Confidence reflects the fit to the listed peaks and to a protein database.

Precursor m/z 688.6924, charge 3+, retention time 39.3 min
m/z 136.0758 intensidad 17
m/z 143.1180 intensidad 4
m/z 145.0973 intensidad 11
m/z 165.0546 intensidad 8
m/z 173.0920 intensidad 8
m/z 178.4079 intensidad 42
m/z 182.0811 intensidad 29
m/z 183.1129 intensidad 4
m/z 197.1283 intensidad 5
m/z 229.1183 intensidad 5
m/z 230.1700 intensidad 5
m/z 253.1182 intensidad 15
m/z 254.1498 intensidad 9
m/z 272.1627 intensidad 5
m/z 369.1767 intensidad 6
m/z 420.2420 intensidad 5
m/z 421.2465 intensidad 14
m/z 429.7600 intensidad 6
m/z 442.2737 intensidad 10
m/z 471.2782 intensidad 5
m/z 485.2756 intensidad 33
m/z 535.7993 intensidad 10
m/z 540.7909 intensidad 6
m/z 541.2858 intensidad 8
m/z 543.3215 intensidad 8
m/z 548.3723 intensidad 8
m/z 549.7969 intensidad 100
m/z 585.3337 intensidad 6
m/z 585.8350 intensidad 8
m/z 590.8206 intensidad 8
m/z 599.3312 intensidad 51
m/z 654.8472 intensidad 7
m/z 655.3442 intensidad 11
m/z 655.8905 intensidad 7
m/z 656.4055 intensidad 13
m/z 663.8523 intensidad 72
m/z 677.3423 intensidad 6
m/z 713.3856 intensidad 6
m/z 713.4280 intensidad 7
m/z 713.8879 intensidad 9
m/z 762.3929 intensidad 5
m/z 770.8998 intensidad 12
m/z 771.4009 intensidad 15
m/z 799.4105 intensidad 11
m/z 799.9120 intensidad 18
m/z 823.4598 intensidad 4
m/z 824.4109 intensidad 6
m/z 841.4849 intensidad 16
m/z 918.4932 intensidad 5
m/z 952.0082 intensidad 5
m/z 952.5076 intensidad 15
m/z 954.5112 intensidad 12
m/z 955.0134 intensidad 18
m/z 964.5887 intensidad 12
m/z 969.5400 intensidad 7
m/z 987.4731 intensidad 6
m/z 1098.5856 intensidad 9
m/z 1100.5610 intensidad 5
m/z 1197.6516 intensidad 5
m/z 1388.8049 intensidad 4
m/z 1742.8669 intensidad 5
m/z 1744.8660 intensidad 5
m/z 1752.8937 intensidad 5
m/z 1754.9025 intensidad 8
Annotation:
| m/z | ion |
|---|---|
| 549.7969 | b7++ |
| 663.8523 | b9++ |
| 599.3312 | b8++ |
| 485.2756 | b6++ |
| 182.0811 | y1 |
| 799.9120 | b12++ isotope |
| 136.0758 | imm. Y |
| 841.4849 | b5 |
| 253.1182 | y2 |
| 771.4009 | b11++ isotope |
| 421.2465 | b5++ |
| 656.4055 | b3 |
| 770.8998 | b11++ |
| 145.0973 | internal TA-CO |
| 655.3442 | b9-NH3++ |
| 799.4105 | b12++ |
| 442.2737 | b1 |
| 713.8879 | b10++ isotope |
| 1098.5856 | b7 |
| 173.0920 | internal TA |
| 543.3215 | b2 |
| 590.8206 | b8-NH3++ |
| 541.2858 | b7-NH3++ |
| 969.5400 | b6 |
| 713.4280 | b4 |
| 654.8472 | b9-H2O++ |
| 713.3856 | b10++ |
| 540.7909 | b7-H2O++ |
| 762.3929 | b11-NH3++ |
| 229.1183 | internal EV |
| 1197.6516 | b8 |
| 272.1627 | b2++ |
Possible peptides: {"[+304.2071]-HTLGQQEVEVDGLTAY": "high, 99%"}
Mods: a TMTpro tag on the N-terminus
Calculated monoisotopic mass: 2063.0496 Da
Error: +2.8 ppm
Matched intensity: 68%
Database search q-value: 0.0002
From protein: N-acetylglucosamine-6-phosphate deacetylase (AMDHD2, Q9Y303)
Location: 306-321
Taxon: Homo sapiens
Precursor neutral mass: 2063.055 Da
Cleavage: one end was not made by the enzyme
Residues whose order the peaks leave open: L13-T14

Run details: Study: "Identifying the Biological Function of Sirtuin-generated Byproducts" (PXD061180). The sample was taken from Homo sapiens. Conditions of this sample: strain: HCT116; material: cell lysate; extract: soluble fraction after 48-58 °C heat gradient; multiplexed treatments: water control, O-acetyl-ADP-ribose, ADP-ribose, nicotinamide, NAD, AMP (1 mM each). The proteins underwent trypsin digestion. The instrument in this experiment was Orbitrap Fusion Lumos; ions were fragmented by HCD.